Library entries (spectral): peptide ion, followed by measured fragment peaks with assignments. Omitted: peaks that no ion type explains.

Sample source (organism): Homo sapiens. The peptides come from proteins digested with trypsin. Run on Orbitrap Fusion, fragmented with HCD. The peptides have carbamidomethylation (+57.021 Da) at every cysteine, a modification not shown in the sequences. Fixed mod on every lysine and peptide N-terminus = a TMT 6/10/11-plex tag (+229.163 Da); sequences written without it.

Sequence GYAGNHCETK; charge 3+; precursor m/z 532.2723
110.071 62 imm. H
133.043 7 imm. C(cam)
230.170 13 whole tag
287.191 3 b1
290.081 3 internal CE
298.096 3 internal HC
374.697 3 y4-18^2+
376.276 20 y1
383.701 5 y4^2+
406.207 3 b6-18^2+
406.698 8 b6-17^2+
415.211 21 b6^2+
450.255 7 b2
452.232 17 y5^2+
477.324 45 y2
486.714 7 b7-17^2+
495.227 10 b7^2+
521.297 6 b3
526.268 10 parent-18^3+
526.599 38 parent-17^3+
551.235 5 b8-17^2+
559.748 9 b8^2+
578.314 16 b4
588.357 9 y3-18
606.367 59 y3
610.274 2 b9^2+
664.363 18 a5
692.357 100 b5
748.389 3 y4-18
749.375 5 y4-17
766.398 72 y4
801.422 6 a6
812.391 8 b6-17
829.417 12 b6
Match confidence: near certain, 99%

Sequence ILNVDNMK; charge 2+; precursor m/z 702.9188
230.170 100 whole tag
315.259 28 a1
343.254 48 b1
376.276 64 y1
456.339 26 b2
570.382 40 b3
621.360 49 y3
669.451 12 b4
694.406 41 parent-17^2+
718.375 10 y4-18
736.386 30 y4
784.478 38 b5
835.456 13 y5
898.521 11 b6
949.499 30 y6
1062.584 40 y7
Match confidence: near certain, 99%

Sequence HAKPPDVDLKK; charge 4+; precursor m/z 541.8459
230.170 83 whole tag
339.234 7 a1
367.229 18 b1
376.275 20 y1
398.266 79 b3^2+
423.813 89 y3^2+
438.266 16 b2
446.793 10 b4^2+
457.288 6 y8^3+
481.328 7 y4^2+
530.861 66 y5^2+
537.347 11 parent-18^4+
537.596 8 parent-17^4+
552.831 60 b6^2+
576.374 17 y9^3+
588.375 11 y6^2+
597.038 7 b10^3+
600.052 39 y10^3+
636.901 31 y7^2+
659.880 58 b8^2+
685.427 100 y8^2+
795.526 13 b3
899.573 8 y10^2+
Match confidence: near certain, 99%

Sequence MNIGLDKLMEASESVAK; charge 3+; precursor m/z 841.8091
230.170 100 whole tag
333.215 15 a1
361.211 32 b1
376.275 51 y1
447.313 44 y2
475.254 35 b2
546.381 16 y3
560.343 14 a3
588.338 28 b3
615.868 26 b7^2+
633.414 40 y4
645.361 10 b4
672.410 33 b8^2+
737.931 41 b9^2+
758.443 8 b5
762.457 21 y5
802.453 73 b10^2+
825.980 86 y11^2+
835.808 48 parent-18^3+
837.970 38 b11^2+
849.488 51 y6
872.476 9 b12-18^2+
873.471 72 b6
881.485 19 b12^2+
883.489 14 y12^2+
920.526 47 y7
946.008 34 b13^2+
968.546 43 y14^2+
980.520 11 b14-18^2+
989.526 37 b14^2+
1025.084 13 y15^2+
1025.587 18 y15^2+ isotope
1030.057 17 b15-18^2+
1039.060 17 b15^2+
1049.570 30 y8
1074.581 19 b16^2+
1082.109 34 y16^2+
1180.611 34 y9
1293.692 14 y10
Match confidence: near certain, 99%

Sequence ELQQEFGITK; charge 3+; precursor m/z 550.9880
102.055 19 imm. E
120.081 47 imm. F
230.170 57 whole tag
376.275 100 y1
472.296 28 b2
477.323 89 y2
590.410 17 y3
600.354 47 b3
647.429 55 y4
728.413 29 b4
794.500 18 y5
857.455 51 b5
1061.542 24 b7
Match confidence: near certain, 99%